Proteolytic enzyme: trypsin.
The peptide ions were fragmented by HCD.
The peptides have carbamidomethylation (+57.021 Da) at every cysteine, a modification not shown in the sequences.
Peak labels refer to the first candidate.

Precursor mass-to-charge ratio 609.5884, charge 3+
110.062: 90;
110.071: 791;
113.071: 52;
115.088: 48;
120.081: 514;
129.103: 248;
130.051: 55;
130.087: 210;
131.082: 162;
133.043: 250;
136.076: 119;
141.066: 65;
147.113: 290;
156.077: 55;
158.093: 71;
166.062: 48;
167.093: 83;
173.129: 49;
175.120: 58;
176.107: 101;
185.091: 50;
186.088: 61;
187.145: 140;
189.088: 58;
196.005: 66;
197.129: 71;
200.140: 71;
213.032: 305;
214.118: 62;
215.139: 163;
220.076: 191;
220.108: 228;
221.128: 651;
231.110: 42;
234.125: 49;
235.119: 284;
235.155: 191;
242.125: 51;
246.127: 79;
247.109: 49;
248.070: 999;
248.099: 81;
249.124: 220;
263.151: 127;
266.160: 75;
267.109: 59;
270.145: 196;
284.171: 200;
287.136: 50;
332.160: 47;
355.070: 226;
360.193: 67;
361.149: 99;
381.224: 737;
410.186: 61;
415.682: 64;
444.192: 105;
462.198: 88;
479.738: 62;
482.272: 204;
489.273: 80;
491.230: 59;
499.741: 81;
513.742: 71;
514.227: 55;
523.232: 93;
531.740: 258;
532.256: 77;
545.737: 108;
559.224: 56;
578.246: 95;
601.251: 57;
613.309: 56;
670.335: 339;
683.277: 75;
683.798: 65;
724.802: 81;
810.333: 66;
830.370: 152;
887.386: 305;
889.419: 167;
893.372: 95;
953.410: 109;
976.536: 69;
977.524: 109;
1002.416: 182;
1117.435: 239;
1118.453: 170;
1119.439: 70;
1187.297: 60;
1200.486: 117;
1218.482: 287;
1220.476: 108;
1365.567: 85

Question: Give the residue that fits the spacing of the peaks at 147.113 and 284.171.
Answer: They sit 137.058 apart, and that matches histidine (H) (residue mass 137.059).

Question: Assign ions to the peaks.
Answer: 147.113 y1; 284.171 y2; 381.224 y3; 482.272 y4; 613.309 y5; 670.335 y6; 830.370 y7; 415.682 y7²⁺; 887.386 y8; 444.192 y8²⁺; 1002.416 y9; 1117.435 y10; 559.224 y10²⁺; 1218.482 y11; 1365.567 y12; 683.277 y12²⁺; 248.070 b2; 361.149 b3; 462.198 b4; 129.103 y1-H2O; 130.087 y1-NH3; 266.160 y2-H2O; 1200.486 y11-H2O; 724.802 y13-H2O²⁺; 220.076 a2; 187.145 internal LT-CO; 197.129 internal LT-H2O; 215.139 internal LT; 221.128 internal TF-CO; 231.110 internal TF-H2O; 235.119 internal PH; 249.124 internal TF; 110.071 imm. H; 120.081 imm. F; 133.043 imm. C(cam)

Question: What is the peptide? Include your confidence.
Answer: SCLTFTDDGCGMTPHK (confident, 99%)

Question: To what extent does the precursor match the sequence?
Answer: Error in ppm: 0.0 (calculated m/z 609.5884).

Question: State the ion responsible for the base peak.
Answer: You are looking at b2 at m/z 248.070, which corresponds to the first 2 residues (SC), charge 1+.

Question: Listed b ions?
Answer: b2, b3 and b4.